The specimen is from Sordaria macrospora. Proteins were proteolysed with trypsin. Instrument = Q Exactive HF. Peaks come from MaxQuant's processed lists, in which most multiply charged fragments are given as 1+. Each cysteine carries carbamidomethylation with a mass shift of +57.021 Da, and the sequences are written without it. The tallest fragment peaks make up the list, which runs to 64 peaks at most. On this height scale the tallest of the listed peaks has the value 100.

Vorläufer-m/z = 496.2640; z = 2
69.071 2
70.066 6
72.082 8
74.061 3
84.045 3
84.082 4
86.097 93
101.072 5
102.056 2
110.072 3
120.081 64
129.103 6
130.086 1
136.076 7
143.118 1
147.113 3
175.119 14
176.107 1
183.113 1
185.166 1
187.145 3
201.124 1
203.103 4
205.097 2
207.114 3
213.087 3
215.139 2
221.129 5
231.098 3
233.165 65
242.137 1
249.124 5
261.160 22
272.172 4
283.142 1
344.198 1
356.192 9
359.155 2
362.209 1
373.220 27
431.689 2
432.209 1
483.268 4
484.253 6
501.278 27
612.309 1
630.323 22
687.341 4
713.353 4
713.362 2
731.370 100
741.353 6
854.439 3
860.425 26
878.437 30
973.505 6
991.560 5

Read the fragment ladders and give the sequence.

The 2+ precursor at m/z 496.2640 corresponds to a neutral mass of 990.513 Da.

y series (read from the C-terminus; start 19.018, water plus a proton):
y1 175.119: +156.101 = R
y3 373.220: +198.101 = a mass that would fit P + T
y4 501.278: +128.058 = Q
y5 630.323: +129.045 = E
y6 731.370: +101.047 = T
y7 878.437: +147.067 = F
Spacing between the final y ion and MH+: 113.08 = L/I

b fragments, read from the N-terminus, starting with one proton (1.007):
b2 261.160: +260.153 = a mass that would fit F + L/I
b3 362.209: +101.049 = T

Result: LFTEQ(198.101 Da)R, incomplete where a mass is shown. L stands for leucine or isoleucine, which have the same mass.

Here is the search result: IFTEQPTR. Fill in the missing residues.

PT accounts for the 198.101 gap (calc. 198.100).
Whole peptide: calculated 990.513 Da, measured 990.513.

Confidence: confident
Peak annotations: 70.066 is immonium P; 74.061 is immonium T; 84.045 is immonium E-H2O; 86.097 is immonium L/I; 101.072 is immonium Q; 102.056 is immonium E; 120.081 is immonium F; 175.119 is y(1)+; 203.103 is internal TE-CO; 213.087 is internal TE-H2O; 221.129 is internal FT-CO; 231.098 is internal TE; 233.165 is a(2)+; 242.137 is y(4)-H2O++; 249.124 is internal FT; 261.160 is b(2)+; 344.198 is b(3)-H2O+; 356.192 is y(3)-NH3+; 359.155 is internal TEQ; 362.209 is b(3)+; 373.220 is y(3)+; 483.268 is y(4)-H2O+; 484.253 is y(4)-NH3+; 501.278 is y(4)+; 612.309 is y(5)-H2O+; 630.323 is y(5)+; 713.362 is y(6)-H2O+; 731.370 is y(6)+; 860.425 is y(7)-H2O+; 878.437 is y(7)+